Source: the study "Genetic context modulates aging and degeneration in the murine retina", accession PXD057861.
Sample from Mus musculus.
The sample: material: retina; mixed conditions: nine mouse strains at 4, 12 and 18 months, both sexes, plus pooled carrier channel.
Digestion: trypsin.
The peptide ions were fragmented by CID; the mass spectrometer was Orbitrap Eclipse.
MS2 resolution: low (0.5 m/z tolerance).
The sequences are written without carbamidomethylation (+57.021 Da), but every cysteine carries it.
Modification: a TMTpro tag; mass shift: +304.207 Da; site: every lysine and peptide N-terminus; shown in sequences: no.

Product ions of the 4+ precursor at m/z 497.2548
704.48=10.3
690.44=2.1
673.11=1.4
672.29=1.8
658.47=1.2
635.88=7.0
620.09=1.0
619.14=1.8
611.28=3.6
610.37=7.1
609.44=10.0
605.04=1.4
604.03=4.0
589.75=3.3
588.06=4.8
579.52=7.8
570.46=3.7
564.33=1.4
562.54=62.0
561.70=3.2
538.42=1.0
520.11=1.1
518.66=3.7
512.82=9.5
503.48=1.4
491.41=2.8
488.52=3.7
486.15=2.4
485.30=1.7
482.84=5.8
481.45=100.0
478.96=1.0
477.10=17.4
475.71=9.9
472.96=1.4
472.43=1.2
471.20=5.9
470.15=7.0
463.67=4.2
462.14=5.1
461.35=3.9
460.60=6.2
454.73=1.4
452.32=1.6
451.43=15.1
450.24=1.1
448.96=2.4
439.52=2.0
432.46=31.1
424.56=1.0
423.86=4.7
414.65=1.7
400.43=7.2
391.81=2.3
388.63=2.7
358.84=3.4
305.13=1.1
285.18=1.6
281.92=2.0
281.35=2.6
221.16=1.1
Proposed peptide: RQCM[Oxidation]QDMHQK
Estimated confidence: probable, 85%
Next best: RQCMQDM[Oxidation]HQK [outside chance, 10%]
Modified residues: oxidation on M4 | Species: Mus musculus | Order not fixed by the main ion series: R1-Q5
Marked peaks (first sequence):
* 451.43 = y1
* 452.32 = y1 iso1
* 481.45 = y5++
* 512.82 = b5++ or b9+++
* 570.46 = b6++
* 579.52 = y2
* 635.88 = b7++
* 704.48 = b8++